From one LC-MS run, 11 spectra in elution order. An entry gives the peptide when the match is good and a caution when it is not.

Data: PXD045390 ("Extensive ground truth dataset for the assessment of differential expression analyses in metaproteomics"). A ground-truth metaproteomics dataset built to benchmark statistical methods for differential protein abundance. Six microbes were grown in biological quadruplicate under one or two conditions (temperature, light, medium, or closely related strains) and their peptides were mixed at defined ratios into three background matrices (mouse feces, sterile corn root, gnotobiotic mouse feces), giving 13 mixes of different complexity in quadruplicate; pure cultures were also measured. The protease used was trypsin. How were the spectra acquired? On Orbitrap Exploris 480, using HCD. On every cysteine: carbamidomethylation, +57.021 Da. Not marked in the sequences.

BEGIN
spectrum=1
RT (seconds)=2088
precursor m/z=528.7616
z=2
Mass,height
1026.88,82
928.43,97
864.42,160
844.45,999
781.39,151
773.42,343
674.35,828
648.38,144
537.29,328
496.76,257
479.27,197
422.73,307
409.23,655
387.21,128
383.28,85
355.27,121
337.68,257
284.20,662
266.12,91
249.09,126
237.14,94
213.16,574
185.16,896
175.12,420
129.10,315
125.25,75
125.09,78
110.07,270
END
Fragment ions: none made
Possible identities: no confident match
Several fragments fit a peptide of similar m/z: VIAVHQPHR, 2+, precursor 528.81. Ions: 175.12 y1 | 213.16 b2 | 284.20 b3 | 409.23 y3 | 537.29 y4 | 648.38 b6 | 674.35 y5 | 773.42 y6 | 844.45 y7

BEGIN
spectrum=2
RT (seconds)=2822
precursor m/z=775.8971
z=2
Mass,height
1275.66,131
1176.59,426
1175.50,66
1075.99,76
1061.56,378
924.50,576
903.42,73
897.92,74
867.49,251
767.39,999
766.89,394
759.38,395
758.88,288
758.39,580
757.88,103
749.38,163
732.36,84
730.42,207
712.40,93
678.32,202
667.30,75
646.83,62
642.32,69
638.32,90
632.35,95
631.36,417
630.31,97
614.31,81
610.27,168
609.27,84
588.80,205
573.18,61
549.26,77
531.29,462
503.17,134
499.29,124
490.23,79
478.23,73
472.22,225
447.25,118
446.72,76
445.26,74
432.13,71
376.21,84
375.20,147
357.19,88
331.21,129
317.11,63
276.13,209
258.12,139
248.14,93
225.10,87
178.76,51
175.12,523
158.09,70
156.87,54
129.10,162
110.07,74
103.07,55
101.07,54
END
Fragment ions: none made
Possible identities: no peptide assigned

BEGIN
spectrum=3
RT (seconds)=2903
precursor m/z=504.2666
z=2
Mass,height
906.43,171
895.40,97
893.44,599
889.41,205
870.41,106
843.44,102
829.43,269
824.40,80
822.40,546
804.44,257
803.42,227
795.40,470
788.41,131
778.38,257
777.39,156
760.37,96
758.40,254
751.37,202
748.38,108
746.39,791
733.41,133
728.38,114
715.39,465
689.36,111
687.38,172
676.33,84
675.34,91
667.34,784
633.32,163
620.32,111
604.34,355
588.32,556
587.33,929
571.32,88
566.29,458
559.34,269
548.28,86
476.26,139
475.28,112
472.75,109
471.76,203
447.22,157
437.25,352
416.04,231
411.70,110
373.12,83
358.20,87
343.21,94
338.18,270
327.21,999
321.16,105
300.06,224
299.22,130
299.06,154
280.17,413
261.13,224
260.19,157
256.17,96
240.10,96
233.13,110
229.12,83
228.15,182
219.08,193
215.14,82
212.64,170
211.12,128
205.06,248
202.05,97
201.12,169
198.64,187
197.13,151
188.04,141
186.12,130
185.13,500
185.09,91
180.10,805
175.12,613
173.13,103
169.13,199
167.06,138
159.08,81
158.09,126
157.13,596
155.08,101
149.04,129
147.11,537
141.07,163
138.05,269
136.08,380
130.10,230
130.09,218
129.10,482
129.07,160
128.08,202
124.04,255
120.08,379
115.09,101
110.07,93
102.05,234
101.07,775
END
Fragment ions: none made
Possible identities: no peptide assigned
Several fragments fit a peptide of similar m/z: ARVPYQQTEVYR, 3+, precursor 503.93. Ions: 175.12 y1 | 228.15 b2 | 327.21 b3 | 338.18 y2 | 437.25 y3 | 566.29 y4 | 587.33 b5 | 667.34 y5 | 715.39 b6 | 795.40 y6

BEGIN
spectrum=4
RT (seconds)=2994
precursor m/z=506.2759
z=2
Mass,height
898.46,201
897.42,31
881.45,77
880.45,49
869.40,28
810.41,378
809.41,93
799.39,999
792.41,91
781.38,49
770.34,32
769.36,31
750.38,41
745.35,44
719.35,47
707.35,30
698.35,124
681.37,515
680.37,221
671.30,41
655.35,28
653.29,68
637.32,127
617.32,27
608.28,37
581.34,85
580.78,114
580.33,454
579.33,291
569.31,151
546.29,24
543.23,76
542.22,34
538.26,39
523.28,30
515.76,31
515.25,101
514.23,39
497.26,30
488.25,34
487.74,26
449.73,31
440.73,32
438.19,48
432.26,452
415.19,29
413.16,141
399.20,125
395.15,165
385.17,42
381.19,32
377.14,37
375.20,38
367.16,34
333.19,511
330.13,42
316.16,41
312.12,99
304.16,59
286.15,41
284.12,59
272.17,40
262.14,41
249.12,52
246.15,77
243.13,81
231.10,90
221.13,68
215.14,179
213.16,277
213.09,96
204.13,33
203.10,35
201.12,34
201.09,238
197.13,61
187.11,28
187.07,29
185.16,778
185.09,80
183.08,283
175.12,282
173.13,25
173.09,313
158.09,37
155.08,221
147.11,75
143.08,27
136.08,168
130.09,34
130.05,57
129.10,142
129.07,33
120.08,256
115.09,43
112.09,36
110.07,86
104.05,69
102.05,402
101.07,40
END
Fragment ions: none made
Possible identities: no reliable match
Several fragments fit a peptide of similar m/z: EAETFVSAR, 2+, precursor 505.25. Ions: 175.12 y1 | 201.09 b2 | 246.15 y2 | 330.13 b3 | 333.19 y3 | 432.26 y4 | 579.33 y5 | 680.37 y6 | 809.41 y7 | 880.45 y8

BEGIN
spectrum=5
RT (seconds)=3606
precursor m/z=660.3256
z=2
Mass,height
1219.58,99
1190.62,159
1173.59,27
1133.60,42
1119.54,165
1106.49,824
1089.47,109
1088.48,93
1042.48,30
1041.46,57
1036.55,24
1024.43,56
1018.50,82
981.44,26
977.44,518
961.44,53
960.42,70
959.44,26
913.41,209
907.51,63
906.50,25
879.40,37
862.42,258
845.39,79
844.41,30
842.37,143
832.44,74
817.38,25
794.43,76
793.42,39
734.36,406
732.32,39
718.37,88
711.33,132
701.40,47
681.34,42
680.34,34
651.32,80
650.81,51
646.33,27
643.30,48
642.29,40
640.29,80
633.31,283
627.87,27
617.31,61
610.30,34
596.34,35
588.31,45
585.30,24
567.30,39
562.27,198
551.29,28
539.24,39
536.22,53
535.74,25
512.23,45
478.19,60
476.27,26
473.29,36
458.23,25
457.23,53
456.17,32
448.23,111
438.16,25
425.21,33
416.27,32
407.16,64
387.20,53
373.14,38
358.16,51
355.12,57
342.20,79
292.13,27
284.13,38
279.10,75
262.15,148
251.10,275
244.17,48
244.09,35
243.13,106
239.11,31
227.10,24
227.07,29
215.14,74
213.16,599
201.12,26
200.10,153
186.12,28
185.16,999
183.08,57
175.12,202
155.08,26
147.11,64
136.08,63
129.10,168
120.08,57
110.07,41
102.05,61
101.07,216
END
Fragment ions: none made
Possible identities: unknown
Several fragments fit a peptide of similar m/z: VLEDQTANWSR, 2+, precursor 659.82. Ions: 175.12 y1 | 213.16 b2 | 262.15 y2 | 342.20 b3 | 448.23 y3 | 562.27 y4 | 633.31 y5 | 734.36 y6 | 862.42 y7 | 977.44 y8 | 1106.49 y9 | 1219.58 y10

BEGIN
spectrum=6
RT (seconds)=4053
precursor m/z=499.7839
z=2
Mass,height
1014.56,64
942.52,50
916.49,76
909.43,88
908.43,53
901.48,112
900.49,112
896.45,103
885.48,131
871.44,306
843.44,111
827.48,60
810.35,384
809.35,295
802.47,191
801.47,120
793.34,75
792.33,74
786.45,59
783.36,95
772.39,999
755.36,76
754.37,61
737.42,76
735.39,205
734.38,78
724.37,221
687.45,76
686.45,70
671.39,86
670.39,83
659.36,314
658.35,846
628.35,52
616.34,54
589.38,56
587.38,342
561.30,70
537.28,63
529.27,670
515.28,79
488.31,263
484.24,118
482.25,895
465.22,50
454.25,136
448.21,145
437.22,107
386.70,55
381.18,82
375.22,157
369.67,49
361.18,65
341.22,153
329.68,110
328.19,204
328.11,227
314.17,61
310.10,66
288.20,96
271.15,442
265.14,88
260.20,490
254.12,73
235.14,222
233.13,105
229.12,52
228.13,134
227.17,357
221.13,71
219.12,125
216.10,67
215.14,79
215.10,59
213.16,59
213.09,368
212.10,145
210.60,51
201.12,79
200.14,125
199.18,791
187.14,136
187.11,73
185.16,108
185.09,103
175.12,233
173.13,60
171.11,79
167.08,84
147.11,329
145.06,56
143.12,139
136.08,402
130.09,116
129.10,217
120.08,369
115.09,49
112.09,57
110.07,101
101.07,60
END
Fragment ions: 772.39 y8 | 199.18 a2 | 529.27 y5 | 227.17 b2 | 175.12 y1 | 885.48 y9 | 265.14 y5++ | 755.36 y8-NH3 | 361.18 y3 | 754.37 y8-H2O | 112.09 imm R-NH3 | 386.70 y8++ | 628.35 y6
Possible identities:
  LLGSVAPGER (fair)
Probably mixed in: RNPNPDDVVIDIK, 3+, precursor 498.93. Ions: 147.11 y1 | 260.20 y2 | 271.15 b2 | 375.22 y3 | 482.25 b4 | 488.31 y4 | 587.38 y5 | 686.45 y6 | 801.47 y7 | 809.35 b7 | 916.49 y8

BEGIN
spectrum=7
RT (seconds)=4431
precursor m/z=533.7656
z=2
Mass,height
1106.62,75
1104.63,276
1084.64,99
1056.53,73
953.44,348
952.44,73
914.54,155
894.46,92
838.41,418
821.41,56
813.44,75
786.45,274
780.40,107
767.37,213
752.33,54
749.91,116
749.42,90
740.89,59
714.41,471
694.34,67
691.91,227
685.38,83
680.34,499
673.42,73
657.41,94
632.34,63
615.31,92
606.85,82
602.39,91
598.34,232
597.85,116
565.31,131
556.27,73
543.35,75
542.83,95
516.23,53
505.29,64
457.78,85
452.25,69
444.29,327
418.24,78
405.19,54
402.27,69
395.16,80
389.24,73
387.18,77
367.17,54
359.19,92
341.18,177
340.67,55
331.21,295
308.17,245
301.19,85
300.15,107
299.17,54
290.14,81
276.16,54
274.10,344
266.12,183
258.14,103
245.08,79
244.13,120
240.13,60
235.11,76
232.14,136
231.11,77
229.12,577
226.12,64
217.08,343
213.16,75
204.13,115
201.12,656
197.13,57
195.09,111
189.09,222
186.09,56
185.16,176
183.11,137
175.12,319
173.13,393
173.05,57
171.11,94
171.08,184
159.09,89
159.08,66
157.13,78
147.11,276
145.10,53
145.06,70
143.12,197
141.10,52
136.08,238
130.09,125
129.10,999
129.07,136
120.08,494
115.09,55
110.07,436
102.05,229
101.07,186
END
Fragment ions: 129.10 y1-H2O | 201.12 a2 | 229.12 b2 | 680.34 y6 | 120.08 imm F | 838.41 y8 | 953.44 y9 | 147.11 y1 | 767.37 y7 | 130.09 y1-NH3 | 300.15 b3 | 359.19 a4 | 387.18 b4 | 452.25 y4 | 340.67 y6++
Possible identities:
  LDASPMSFAK (good)
Formula: C47H75N11O15S; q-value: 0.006
Probably mixed in: TDGLQGLKENVIVGR, 3+, precursor 533.63. Ions: 175.12 y1 | 217.08 b2 | 232.14 y2 | 274.10 b3 | 331.21 y3 | 444.29 y4 | 786.45 y7 | 914.54 y8 | 1056.53 b10 | 1084.64 y10

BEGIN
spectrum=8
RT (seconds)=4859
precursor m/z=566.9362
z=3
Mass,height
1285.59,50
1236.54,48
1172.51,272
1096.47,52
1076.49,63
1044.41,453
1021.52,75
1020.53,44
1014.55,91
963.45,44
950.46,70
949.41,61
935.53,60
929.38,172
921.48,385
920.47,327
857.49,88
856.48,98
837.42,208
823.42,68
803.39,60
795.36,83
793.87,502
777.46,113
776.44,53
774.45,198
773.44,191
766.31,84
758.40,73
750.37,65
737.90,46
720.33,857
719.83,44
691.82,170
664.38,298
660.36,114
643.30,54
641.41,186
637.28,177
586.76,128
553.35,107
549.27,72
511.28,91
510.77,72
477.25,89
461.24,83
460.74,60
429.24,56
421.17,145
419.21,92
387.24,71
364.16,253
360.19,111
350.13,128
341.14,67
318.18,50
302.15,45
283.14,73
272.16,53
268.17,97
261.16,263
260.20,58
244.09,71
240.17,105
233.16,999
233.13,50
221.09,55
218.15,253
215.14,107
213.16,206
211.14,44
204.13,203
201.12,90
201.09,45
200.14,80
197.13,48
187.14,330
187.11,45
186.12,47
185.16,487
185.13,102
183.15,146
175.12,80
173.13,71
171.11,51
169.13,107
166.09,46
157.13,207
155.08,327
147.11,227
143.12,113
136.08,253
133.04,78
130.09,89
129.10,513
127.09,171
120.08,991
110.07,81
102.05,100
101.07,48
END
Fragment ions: none made
Possible identities: none found
Several fragments fit a peptide of similar m/z: IFGPIKDYECLCGK, 3+, precursor 567.28. Ions: 147.11 y1 | 204.13 y2 | 261.16 b2 | 318.18 b3 | 364.16 y3 | 477.25 y4 | 637.28 y5 | 929.38 y7 | 1044.41 y8 | 1172.51 y9 | 1285.59 y10

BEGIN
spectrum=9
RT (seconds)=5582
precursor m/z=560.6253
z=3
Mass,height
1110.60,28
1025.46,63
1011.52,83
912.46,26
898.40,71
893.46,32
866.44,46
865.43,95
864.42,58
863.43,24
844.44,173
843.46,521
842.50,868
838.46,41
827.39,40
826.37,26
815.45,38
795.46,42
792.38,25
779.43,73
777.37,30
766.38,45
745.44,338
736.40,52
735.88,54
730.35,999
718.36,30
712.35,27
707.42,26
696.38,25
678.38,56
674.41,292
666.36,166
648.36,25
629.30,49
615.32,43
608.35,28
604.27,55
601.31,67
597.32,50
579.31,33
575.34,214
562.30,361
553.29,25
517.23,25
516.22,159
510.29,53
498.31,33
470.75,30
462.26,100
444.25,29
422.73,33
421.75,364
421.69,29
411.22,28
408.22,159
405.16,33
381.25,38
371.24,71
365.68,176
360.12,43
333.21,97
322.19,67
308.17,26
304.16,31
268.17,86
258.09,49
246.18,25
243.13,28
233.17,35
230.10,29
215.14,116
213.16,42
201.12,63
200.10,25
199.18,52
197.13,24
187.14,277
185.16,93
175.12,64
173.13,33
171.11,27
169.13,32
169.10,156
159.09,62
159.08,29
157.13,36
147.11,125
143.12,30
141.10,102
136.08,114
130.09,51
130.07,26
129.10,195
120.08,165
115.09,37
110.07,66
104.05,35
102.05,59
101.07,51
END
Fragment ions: none made
Possible identities: no peptide assigned

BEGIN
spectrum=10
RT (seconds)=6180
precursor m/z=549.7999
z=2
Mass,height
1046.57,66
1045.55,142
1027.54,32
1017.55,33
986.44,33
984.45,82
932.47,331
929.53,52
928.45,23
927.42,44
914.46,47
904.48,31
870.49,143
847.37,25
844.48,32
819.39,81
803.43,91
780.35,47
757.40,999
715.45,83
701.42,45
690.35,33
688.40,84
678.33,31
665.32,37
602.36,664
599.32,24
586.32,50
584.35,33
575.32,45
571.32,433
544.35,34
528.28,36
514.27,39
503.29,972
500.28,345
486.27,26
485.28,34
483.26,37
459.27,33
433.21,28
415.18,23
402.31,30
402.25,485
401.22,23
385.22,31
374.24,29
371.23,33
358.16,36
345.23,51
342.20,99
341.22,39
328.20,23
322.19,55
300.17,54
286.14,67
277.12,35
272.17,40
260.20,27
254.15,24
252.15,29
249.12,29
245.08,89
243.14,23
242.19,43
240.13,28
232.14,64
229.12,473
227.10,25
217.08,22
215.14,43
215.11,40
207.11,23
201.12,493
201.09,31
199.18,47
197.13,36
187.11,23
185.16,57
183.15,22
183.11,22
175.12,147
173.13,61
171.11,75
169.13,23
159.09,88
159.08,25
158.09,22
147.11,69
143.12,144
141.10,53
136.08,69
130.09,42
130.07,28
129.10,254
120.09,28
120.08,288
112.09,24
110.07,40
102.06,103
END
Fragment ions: 757.40 y6 | 201.12 a2 | 229.12 b2 | 571.32 y5 | 500.28 y4 | 175.12 y1 | 870.49 y7 | 102.06 imm E | 342.20 b3 | 159.09 imm W | 483.26 y4-NH3 | 528.28 b4 | 385.22 y3-H2O | 599.32 b5 | 112.09 imm R-NH3 | 158.09 y1-NH3
Possible identities:
  DLIWAPVER (fair)
Probably mixed in: LKEFGIDEIVTGIGR, 3+, precursor 549.64. Ions: 232.14 y2 | 242.19 b2 | 345.23 y3 | 371.23 b3 | 402.25 y4 | 503.29 y5 | 575.32 b5 | 602.36 y6 | 688.40 b6 | 715.45 y7 | 803.43 b7 | 844.48 y8 | 932.47 b8 | 1045.55 b9

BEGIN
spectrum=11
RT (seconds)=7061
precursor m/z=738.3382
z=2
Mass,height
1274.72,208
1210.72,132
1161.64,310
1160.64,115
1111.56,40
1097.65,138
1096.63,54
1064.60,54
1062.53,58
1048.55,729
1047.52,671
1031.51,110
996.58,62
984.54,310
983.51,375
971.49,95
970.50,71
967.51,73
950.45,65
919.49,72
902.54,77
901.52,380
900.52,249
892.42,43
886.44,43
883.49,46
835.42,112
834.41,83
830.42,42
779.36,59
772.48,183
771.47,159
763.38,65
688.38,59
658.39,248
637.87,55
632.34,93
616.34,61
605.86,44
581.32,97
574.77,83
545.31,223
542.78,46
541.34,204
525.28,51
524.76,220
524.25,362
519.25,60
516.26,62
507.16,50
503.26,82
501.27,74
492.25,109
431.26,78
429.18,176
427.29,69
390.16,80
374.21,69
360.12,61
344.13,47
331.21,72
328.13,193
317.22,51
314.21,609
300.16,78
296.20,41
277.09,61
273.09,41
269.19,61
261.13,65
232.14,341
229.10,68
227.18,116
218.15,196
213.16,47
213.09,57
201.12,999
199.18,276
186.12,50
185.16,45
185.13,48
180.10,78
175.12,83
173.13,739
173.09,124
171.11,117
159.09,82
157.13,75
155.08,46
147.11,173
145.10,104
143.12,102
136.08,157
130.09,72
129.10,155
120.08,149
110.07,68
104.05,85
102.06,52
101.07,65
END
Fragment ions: none made
Possible identities: unknown
Several fragments fit a peptide of similar m/z: TVLIM[+15.9949]ELINNVAK, 2+, precursor 737.42. Ions: 147.11 y1 | 201.12 b2 | 218.15 y2 | 314.21 b3 | 317.22 y3 | 427.29 b4 | 431.26 y4 | 545.31 y5 | 658.39 y6 | 771.47 y7 | 900.52 y8 | 1160.64 y10